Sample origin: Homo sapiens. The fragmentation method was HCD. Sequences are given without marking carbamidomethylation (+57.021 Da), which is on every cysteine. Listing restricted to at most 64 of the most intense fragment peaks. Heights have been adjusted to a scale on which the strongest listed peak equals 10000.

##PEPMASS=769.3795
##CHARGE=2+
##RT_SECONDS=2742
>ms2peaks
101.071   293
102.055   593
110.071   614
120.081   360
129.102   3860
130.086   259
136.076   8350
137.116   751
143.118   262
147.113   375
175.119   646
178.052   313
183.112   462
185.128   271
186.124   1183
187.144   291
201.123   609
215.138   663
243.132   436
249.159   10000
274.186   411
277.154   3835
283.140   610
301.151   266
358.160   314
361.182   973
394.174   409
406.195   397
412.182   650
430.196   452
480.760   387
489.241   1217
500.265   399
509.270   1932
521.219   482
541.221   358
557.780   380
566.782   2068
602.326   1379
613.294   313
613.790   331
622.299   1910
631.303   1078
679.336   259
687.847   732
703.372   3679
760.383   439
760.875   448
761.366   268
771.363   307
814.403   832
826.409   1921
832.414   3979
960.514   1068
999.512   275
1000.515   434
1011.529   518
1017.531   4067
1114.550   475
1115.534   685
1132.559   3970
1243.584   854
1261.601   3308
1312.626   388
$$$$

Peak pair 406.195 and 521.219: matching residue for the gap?
The peaks are 115.024 apart, matching asparagine (N) with deamidation with residue mass 115.027.

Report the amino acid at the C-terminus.
The residue is aspartate (D).

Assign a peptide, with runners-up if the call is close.
YLEN(+0.98)GKETLQRAD
ID confidence: 99%

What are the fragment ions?
101.071 Q immonium, 102.055 E immonium, 136.076 Y immonium, 186.124 internal GK, 187.144 internal TL-CO, 215.138 internal TL, 243.132 internal LE, 249.159 a2, 277.154 b2, 301.151 internal N(+0.98)GK, 358.160 internal LEN(+0.98), 361.182 y3, 406.195 b3, 430.196 internal EN(+0.98)GK, 480.760 y8 2+, 489.241 y4, 500.265 y9-H2O 2+, 509.270 y9 2+, 521.219 b4, 557.780 y10-H2O 2+, 566.782 y10 2+, 602.326 y5, 622.299 y11-H2O 2+, 631.303 y11 2+, 679.336 y12-NH3 2+, 687.847 y12 2+, 703.372 y6, 814.403 y7-H2O, 832.414 y7, 960.514 y8, 999.512 y9-H2O, 1017.531 y9, 1114.550 y10-H2O, 1115.534 y10-NH3, 1132.559 y10, 1243.584 y11-H2O, 1261.601 y11

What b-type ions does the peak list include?
b2, b3 and b4.

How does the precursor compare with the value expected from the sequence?
The calculated m/z equals 769.3783; accordingly, the error equals +1.6 ppm.

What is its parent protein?
HLA class I histocompatibility antigen, alpha chain F (HLA-F, P30511), residues 192 to 204; number of other genes with the same peptide: 1.